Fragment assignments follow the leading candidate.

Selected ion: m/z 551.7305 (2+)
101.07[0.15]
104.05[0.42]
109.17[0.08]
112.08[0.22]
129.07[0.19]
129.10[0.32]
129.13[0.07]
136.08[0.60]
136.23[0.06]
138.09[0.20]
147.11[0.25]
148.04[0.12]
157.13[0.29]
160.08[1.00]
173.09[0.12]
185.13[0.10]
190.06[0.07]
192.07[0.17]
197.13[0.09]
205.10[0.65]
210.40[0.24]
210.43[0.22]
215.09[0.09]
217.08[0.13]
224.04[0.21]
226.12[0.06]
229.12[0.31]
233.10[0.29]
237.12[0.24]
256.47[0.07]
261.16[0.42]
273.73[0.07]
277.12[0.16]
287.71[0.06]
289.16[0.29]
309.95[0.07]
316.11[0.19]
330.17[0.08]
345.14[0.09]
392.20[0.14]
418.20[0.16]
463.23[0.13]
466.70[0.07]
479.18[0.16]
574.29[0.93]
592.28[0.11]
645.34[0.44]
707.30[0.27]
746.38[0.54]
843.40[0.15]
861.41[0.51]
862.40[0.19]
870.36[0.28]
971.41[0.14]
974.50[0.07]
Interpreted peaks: y1 +K 147.11, y2 +N 261.16, y3 +M 392.20, y4 +A 463.23, y5 +E 592.28, y6 +D 707.30, y7 +Y 870.36, y8 +T 971.41, b2 +MT 233.10, y1-H2O 129.10, b2-H2O 215.09, a2 205.10, int(DEA) 316.11, int(YDEA) 479.18, imm M 104.05, imm Y 136.08
Candidates: {"MTYDEAMNK": 0.99}
Calculated monoisotopic mass: 1101.4471 Da; Precursor mass error: -0.6 ppm; Cleavages seen: 8 of 8; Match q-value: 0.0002; Species: Bacillus subtilis; Measured neutral mass: 1101.446 Da

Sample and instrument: Taxonomy: Bacillus subtilis subsp. subtilis str. 168. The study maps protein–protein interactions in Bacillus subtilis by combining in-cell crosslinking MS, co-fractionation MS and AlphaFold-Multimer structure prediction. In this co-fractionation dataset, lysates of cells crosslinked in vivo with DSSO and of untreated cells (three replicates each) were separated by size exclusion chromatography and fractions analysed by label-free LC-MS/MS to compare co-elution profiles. Conditions of this sample: strain: 168. The protease here was trypsin. Mass spectrometer used: Q Exactive.